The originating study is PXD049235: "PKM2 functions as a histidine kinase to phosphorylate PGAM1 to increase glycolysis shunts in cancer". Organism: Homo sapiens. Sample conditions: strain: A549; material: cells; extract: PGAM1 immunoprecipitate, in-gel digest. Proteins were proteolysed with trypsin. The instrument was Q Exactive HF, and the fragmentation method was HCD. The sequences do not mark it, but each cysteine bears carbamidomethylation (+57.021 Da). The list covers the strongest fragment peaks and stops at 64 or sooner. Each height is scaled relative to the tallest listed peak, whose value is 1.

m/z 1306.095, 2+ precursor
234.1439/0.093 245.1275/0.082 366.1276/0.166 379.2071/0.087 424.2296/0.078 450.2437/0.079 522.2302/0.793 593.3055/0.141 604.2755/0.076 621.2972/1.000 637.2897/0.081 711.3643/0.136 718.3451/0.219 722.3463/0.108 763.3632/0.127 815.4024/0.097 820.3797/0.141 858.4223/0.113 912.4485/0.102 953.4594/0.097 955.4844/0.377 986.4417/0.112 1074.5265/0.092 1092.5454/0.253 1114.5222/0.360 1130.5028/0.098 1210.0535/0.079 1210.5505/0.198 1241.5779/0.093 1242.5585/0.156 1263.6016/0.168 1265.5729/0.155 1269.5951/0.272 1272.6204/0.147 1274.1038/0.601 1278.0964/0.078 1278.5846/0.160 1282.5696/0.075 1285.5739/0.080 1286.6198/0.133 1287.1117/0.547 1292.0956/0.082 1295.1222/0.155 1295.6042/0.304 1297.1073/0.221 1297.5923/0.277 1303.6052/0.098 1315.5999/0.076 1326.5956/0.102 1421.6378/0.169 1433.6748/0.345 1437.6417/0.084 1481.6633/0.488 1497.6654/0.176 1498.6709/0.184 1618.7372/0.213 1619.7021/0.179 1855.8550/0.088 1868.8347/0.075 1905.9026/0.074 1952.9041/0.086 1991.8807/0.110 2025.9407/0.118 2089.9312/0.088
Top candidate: RSYDVPPPPM[Oxidation]EPDHPFYSNISK, carrying a sodium ion in place of a proton (+21.982 Da) at an undetermined site
Chance of being right: 85%
Alternative assignments: nothing close
Peak identities:
b5	621.2972
b4	522.2302
y8	955.4844
precursor-NH3++	1297.5923
y9	1092.5454
precursor-H2O++	1297.1073
b6	718.3451
int. SYD	366.1276
a5	593.3055
y6	711.3643
y7	858.4223
int. PFYSNI	722.3463
b8	912.4485
y11	1326.5956
b7	815.4024
y2	234.1439
y9-H2O	1074.5265
y18	2089.9312
a3	379.2071
y12-H2O	1437.6417
b11	1285.5739
b5-NH3	604.2755